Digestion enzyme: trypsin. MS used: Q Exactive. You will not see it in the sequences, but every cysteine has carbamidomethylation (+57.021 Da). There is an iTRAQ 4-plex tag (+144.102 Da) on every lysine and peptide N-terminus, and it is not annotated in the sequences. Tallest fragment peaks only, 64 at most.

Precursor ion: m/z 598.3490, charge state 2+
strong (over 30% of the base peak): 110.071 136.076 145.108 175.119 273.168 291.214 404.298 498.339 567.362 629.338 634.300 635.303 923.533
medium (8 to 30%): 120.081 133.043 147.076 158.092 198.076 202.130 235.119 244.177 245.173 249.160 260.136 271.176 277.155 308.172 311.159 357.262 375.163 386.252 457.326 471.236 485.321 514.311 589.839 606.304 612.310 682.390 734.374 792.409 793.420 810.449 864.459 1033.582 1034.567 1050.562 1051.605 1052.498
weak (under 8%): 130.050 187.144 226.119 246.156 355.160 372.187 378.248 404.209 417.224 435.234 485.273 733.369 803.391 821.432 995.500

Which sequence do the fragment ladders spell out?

The uncharged mass of the precursor at m/z 598.3490 (2+) is 1194.683 Da.

For the y series, read from the C-terminus and start from water plus a proton (19.018):
y1 291.214: +272.196 = K(+144.10)
y2 404.298: +113.084 = L/I
y3 567.362: +163.064 = Y
y4 682.390: +115.028 = D
y5 810.449: +128.059 = Q
y6 923.533: +113.084 = L/I
Subtracting the last y ion from MH+: 272.16 = Q with the terminal +144.10

Here is the b series, read from the N-terminus and starting from a proton (1.007):
b1 273.168: +272.161 = Q with the terminal +144.10
b2 386.252: +113.084 = L/I
b3 514.311: +128.059 = Q
b4 629.338: +115.027 = D
b5 792.409: +163.071 = Y
What remains between the final b ion and the whole peptide (MH+, less water)? 385.27 = a gap that may be K(+144.10) + L/I (this step gives no order)

Match = QLQDYLK, mass (calc.) = 1194.685 Da. Caveat: nothing in these steps tells L from I.

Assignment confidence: near certain
Peak assignments: {"136.076": "Imm-Y", "145.108": "whole tag", "245.173": "a1", "273.168": "b1", "291.214": "y1", "386.252": "b2", "404.298": "y2", "514.311": "b3", "567.362": "y3", "589.839": "prec-17^2", "612.310": "b4-17", "629.338": "b4", "682.390": "y4", "792.409": "b5", "793.420": "y5-17", "810.449": "y5", "923.533": "y6"}